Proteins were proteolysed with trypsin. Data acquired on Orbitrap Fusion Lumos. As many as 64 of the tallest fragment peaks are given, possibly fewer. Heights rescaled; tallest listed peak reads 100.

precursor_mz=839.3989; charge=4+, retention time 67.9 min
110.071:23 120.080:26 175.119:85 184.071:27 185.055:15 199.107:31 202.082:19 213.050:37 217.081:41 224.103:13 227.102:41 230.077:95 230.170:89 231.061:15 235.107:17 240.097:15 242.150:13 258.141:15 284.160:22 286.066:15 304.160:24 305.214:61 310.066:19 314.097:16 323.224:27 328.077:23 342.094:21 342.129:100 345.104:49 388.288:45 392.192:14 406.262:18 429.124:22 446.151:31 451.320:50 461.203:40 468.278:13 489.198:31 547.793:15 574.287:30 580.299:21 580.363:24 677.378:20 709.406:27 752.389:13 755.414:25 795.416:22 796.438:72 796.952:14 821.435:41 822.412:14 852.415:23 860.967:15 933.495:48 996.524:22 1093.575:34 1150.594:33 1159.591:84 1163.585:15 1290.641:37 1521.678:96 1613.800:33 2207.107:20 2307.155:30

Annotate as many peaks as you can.
y1 +K[TMTpro]	451.320
y2 +E	580.363
y3 +E	709.406
y4 +S	796.438
y5 +H	933.495
y7 +PE	1159.591
y7 2+	580.299
y9 2+ +EK[TMTpro]	860.967
y13	2207.107
b2 +ND	230.077
b3 +D	345.104
b4 +T	446.151
b2-NH3	213.050
b3-NH3	328.077
b4-NH3	429.124
a2	202.082
internal-PED	342.129
internal-PEDF	489.198
internal-DEK[TMTpro]	677.378
imm H	110.071
imm F	120.080
cleaved tag	305.214

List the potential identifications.
NDDTPEDFLTDQQDEK[TMTpro]PEHSEEK[TMTpro] (confidence 0.99)

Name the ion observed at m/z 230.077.
For m/z 230.077, the assignment is b2: the first 2 residues (ND), charge 1+.